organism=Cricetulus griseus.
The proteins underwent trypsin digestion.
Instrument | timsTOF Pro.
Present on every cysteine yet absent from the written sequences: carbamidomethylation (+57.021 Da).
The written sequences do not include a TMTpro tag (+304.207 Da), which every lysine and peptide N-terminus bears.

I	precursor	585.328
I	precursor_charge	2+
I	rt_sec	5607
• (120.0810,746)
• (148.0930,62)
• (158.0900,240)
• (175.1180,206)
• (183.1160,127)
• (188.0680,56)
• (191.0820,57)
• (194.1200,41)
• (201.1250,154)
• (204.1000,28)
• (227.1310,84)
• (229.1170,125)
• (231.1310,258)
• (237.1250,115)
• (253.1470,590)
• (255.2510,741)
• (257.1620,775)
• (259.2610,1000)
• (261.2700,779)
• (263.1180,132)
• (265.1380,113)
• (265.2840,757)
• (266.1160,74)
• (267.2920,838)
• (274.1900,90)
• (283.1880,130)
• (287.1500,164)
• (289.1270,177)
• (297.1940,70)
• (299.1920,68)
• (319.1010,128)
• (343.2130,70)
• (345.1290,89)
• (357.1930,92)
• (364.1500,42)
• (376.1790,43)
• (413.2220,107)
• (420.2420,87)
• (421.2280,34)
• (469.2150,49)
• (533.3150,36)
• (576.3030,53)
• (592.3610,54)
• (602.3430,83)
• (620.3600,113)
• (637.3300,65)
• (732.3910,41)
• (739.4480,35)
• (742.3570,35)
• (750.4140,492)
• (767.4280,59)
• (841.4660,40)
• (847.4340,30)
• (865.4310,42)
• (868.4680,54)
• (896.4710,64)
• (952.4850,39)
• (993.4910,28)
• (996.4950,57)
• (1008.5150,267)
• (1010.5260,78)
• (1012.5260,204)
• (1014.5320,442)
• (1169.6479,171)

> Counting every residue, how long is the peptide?
Number of residues: 7.

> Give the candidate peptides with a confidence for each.
DLSFEVR 99%

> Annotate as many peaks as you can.
120.0810 immonium F, 158.0900 y1-NH3, 175.1180 y1, 257.1620 y2-NH3, 274.1900 y2, 364.1500 internal SFE, 420.2420 b1, 592.3610 a3, 602.3430 b3-H2O, 620.3600 b3, 637.3300 y5, 750.4140 y6, 767.4280 b4, 896.4710 b5, 1169.6479 parent

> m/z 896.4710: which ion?
Assignment for m/z 896.4710: b5, i.e. the first 5 residues (DLSFE), charge 1+.

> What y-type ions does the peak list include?
y1, y2, y5 and y6.

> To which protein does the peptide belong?
ATP-binding cassette sub-family D member 3 (Abcd3, A0A8C2MV85), residues 458 to 464; the same sequence is also encoded elsewhere (other genes: 1).

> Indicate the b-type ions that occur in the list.
b1, b3, b4 and b5.